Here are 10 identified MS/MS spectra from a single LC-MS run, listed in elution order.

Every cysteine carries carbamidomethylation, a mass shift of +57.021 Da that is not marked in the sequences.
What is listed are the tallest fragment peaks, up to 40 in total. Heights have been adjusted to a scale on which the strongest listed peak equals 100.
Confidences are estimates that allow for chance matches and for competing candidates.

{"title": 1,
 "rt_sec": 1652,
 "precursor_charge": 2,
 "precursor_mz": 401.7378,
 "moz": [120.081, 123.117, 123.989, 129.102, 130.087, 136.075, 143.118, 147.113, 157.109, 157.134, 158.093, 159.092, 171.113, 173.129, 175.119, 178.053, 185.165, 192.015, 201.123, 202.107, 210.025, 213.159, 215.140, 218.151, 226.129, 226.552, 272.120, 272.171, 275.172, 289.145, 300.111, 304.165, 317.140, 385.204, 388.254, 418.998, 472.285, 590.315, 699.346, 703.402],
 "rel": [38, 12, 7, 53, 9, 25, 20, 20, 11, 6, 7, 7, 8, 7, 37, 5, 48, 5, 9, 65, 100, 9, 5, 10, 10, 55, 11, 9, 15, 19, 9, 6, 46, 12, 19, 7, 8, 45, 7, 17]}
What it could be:
#1 VLSDLGAK: 0.99
Intensity explained: 31%
Backbone bonds with an ion: 6 of 7
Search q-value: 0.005
Precursor neutral mass: 801.461 Da
Peak annotations: 129.102 [y1-H2O] | 130.087 [y1-NH3] | 147.113 [y1] | 185.165 [a2] | 201.123 [y2-NH3] | 213.159 [b2] | 218.151 [y2] | 275.172 [y3] | 388.254 [y4] | 590.315 [y6] | 703.402 [y7]

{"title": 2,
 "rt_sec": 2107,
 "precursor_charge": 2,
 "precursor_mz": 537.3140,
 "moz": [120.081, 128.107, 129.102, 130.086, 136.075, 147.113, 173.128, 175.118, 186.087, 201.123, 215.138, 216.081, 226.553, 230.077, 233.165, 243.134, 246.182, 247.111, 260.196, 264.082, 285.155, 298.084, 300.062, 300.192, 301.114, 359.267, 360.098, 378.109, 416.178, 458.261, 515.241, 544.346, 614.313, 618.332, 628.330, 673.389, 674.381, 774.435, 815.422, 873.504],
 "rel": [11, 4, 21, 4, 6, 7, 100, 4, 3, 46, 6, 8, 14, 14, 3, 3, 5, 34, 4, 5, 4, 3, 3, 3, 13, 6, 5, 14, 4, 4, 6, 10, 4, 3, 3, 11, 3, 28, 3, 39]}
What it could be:
#1 TVVTEGQVLK: 0.99
Intensity explained: 61%
Backbone bonds with an ion: 7 of 9
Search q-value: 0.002
Precursor neutral mass: 1072.613 Da
Peak annotations: 129.102 [y1-H2O] | 130.086 [y1-NH3] | 147.113 [y1] | 173.128 [a2] | 186.087 [internal GQ] | 201.123 [b2] | 260.196 [y2] | 285.155 [internal GQV] | 300.192 [b3] | 359.267 [y3] | 416.178 [internal TEGQ] | 544.346 [y5] | 673.389 [y6] | 774.435 [y7] | 873.504 [y8]

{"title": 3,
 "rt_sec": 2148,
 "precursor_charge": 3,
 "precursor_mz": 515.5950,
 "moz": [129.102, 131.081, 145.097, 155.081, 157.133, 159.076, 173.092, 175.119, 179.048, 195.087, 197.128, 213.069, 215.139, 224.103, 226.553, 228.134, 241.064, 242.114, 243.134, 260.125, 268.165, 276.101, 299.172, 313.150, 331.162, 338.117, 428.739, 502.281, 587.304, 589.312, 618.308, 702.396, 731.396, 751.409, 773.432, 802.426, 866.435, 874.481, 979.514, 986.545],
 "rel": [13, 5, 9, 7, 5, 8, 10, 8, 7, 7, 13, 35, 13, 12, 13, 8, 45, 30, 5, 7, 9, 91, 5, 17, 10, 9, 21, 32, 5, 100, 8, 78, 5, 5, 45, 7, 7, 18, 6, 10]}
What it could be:
#1 ELEGHIDGYRIDK: 0.90
Intensity explained: 7%
Backbone bonds with an ion: 5 of 12
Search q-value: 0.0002
Precursor neutral mass: 1543.763 Da
Peak annotations: 129.102 [y1-H2O] | 215.139 [a2] | 243.134 [b2] | 587.304 [y10^2] | 751.409 [y6] | 866.435 [y7] | 979.514 [y8]

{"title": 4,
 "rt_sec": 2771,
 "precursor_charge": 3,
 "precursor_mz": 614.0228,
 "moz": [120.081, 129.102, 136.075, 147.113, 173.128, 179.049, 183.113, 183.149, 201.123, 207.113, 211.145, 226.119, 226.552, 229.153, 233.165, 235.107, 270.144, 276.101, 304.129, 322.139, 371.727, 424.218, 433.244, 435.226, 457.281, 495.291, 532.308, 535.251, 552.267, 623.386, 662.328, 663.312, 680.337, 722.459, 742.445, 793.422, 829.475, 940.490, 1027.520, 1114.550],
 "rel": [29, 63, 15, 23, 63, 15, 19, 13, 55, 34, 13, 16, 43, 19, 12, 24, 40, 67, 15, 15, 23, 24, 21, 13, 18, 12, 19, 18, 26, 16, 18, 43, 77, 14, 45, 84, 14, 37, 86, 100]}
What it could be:
#1 KVPQVAVTSTSPLVTQGK: 0.90
Intensity explained: 19%
Backbone bonds with an ion: 7 of 17
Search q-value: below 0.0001
Precursor neutral mass: 1839.047 Da
Peak annotations: 129.102 [y1-H2O] | 147.113 [y1] | 211.145 [b2-NH3] | 371.727 [y7^2] | 433.244 [y4] | 532.308 [y5] | 623.386 [b6] | 722.459 [b7] | 742.445 [y7] | 829.475 [y8]
Likely also present: ISSFIQQNYK/2 at m/z 614.32, with 201.123 [b2] | 424.218 [y3] | 435.226 [b4] | 680.337 [y5] | 793.422 [y6] | 940.490 [y7] | 1027.520 [y8] | 1114.550 [y9]

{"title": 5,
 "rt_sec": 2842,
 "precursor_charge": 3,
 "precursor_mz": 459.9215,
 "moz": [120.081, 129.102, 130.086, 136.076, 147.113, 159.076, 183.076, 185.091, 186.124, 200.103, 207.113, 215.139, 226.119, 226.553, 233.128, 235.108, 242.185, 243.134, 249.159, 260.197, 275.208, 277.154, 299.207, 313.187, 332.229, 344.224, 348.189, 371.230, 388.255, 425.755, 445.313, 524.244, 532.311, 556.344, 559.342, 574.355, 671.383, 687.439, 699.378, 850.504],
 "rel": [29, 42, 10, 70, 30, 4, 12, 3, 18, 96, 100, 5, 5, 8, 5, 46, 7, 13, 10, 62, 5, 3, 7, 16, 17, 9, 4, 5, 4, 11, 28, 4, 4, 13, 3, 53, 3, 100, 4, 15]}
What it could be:
#1 DALRGSVFNATVK: 0.90
Intensity explained: 14%
Backbone bonds with an ion: 3 of 12
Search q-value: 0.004
Precursor neutral mass: 1376.743 Da
Peak annotations: 120.081 [Imm-F] | 129.102 [y1-H2O] | 130.086 [y1-NH3] | 147.113 [y1] | 159.076 [a2] | 532.311 [y5] | 671.383 [a7] | 699.378 [b7]

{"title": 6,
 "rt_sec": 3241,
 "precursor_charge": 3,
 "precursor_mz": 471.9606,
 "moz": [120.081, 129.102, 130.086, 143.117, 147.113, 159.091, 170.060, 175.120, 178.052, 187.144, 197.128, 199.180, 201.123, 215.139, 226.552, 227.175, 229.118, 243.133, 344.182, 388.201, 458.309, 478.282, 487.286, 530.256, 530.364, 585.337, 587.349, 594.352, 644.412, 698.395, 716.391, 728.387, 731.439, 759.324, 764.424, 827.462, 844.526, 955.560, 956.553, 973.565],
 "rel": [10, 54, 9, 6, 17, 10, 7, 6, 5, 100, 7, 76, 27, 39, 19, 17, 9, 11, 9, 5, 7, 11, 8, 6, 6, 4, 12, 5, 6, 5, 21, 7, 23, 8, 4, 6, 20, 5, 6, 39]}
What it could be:
#1 LITIELSNGKVVK: 0.99
Intensity explained: 47%
Backbone bonds with an ion: 7 of 12
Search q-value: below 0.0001
Precursor neutral mass: 1412.860 Da
Peak annotations: 129.102 [y1-H2O] | 130.086 [y1-NH3] | 147.113 [y1] | 199.180 [a2] | 227.175 [b2] | 344.182 [internal TIE] | 478.282 [y9-H2O^2] | 487.286 [y9^2] | 530.364 [y5] | 594.352 [y11^2] | 644.412 [y6] | 731.439 [y7] | 844.526 [y8] | 955.560 [y9-H2O] | 973.565 [y9]

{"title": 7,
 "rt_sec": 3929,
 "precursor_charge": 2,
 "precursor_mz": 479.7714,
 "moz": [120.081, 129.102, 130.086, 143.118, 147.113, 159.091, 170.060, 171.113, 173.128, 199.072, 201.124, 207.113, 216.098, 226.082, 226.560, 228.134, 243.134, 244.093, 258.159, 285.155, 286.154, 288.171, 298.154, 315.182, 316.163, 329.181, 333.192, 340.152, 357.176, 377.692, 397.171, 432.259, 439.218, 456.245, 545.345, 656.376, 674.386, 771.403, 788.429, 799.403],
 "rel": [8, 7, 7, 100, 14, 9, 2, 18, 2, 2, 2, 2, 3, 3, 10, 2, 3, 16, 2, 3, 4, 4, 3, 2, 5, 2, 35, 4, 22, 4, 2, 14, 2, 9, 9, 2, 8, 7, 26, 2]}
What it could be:
#1 GLNELVWK: 0.99
Intensity explained: 88%
Backbone bonds with an ion: 6 of 7
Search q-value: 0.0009
Precursor neutral mass: 957.528 Da
Peak annotations: 129.102 [y1-H2O] | 130.086 [y1-NH3] | 143.118 [a2] | 147.113 [y1] | 159.091 [Imm-W] | 171.113 [b2] | 216.098 [internal NE-CO] | 226.082 [internal NE-H2O] | 228.134 [internal LN] | 243.134 [internal EL] | 244.093 [internal NE] | 258.159 [internal VW-CO] | 285.155 [b3] | 286.154 [internal VW] | 315.182 [y2-H2O] | 316.163 [y2-NH3] | 329.181 [y5-NH3^2] | 333.192 [y2] | 357.176 [internal LNE] | 397.171 [b4-NH3] | 432.259 [y3] | 456.245 [internal NELV] | 545.345 [y4] | 656.376 [y5-H2O] | 674.386 [y5] | 771.403 [y6-NH3] | 788.429 [y6]

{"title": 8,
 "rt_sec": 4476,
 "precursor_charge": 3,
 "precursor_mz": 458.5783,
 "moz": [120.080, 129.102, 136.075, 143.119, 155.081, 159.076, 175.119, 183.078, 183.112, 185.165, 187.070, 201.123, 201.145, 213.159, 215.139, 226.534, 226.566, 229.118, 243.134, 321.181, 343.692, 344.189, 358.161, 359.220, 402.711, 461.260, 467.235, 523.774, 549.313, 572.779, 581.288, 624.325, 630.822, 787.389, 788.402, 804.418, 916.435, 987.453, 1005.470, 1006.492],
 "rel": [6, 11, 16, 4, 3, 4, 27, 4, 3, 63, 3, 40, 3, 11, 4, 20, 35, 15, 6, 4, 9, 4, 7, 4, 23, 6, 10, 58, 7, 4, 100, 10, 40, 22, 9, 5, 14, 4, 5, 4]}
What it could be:
#1 LVDLEYYFRR: 0.99
Intensity explained: 78%
Backbone bonds with an ion: 7 of 9
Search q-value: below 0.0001
Precursor neutral mass: 1372.713 Da
Peak annotations: 120.080 [Imm-F] | 136.075 [Imm-Y] | 175.119 [y1] | 185.165 [a2] | 201.123 [internal DL-CO] | 213.159 [b2] | 215.139 [internal LE-CO] | 229.118 [internal DL] | 243.134 [internal LE] | 321.181 [y4^2] | 358.161 [internal DLE] | 402.711 [y5^2] | 461.260 [y3-NH3] | 467.235 [y6^2] | 523.774 [y7^2] | 572.779 [y8-NH3^2] | 581.288 [y8^2] | 624.325 [y4-NH3] | 630.822 [y9^2] | 787.389 [y5-NH3] | 804.418 [y5] | 916.435 [y6-NH3]

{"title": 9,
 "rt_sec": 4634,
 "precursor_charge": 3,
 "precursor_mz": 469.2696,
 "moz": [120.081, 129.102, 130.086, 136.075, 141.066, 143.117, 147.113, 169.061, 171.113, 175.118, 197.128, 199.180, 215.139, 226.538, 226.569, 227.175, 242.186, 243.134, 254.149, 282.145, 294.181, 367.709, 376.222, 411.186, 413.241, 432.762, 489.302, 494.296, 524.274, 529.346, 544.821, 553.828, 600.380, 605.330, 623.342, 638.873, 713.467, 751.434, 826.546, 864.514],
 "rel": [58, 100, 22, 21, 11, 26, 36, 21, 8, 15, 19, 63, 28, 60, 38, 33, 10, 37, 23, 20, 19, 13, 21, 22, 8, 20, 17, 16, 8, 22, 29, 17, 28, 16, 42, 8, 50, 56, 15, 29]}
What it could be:
#1 EGLEIIKESLFK: 0.99
Intensity explained: 73%
Backbone bonds with an ion: 9 of 11
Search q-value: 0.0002
Precursor neutral mass: 1404.787 Da
Peak annotations: 120.081 [Imm-F] | 129.102 [y1-H2O] | 130.086 [y1-NH3] | 143.117 [internal GL-CO] | 147.113 [y1] | 169.061 [b2-H2O] | 171.113 [internal GL] | 199.180 [internal II-CO] | 215.139 [internal LE-CO] | 227.175 [internal II] | 242.186 [internal IK] | 243.134 [internal LE] | 282.145 [b3-H2O] | 294.181 [y2] | 367.709 [y6-NH3^2] | 376.222 [y6^2] | 411.186 [b4-H2O] | 413.241 [internal GLEI] | 432.762 [y7^2] | 489.302 [y8^2] | 494.296 [y4] | 524.274 [b5-H2O] | 544.821 [y9-H2O^2] | 553.828 [y9^2] | 605.330 [y5-H2O] | 623.342 [y5] | 638.873 [y11^2] | 751.434 [y6] | 864.514 [y7]

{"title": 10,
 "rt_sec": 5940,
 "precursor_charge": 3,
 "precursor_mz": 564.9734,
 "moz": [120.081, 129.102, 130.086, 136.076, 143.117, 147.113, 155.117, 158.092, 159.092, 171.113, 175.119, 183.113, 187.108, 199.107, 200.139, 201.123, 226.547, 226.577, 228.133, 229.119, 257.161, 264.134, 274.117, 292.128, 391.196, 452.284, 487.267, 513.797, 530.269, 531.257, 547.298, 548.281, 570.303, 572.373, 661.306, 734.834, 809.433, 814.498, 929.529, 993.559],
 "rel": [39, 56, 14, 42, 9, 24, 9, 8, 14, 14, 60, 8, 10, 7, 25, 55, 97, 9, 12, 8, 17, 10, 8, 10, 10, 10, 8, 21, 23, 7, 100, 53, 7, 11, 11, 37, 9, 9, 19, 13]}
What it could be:
#1 DLDDLKALYDALTVK: 0.90
Intensity explained: 24%
Backbone bonds with an ion: 4 of 14
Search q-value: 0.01
Precursor neutral mass: 1691.898 Da
Peak annotations: 129.102 [y1-H2O] | 130.086 [y1-NH3] | 136.076 [Imm-Y] | 147.113 [y1] | 201.123 [a2] | 229.119 [b2] | 809.433 [y7] | 993.559 [y9]

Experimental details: Species of origin: Fervidobacterium pennivorans DSM 9078. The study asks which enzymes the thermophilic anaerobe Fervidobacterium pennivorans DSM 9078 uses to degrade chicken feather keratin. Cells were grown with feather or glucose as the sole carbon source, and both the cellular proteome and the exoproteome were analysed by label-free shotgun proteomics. Sample details: strain: DSM 9078; genome: CP003260. Proteins were cut into peptides with trypsin. The experiment used Orbitrap Exploris 480 as its mass spectrometer.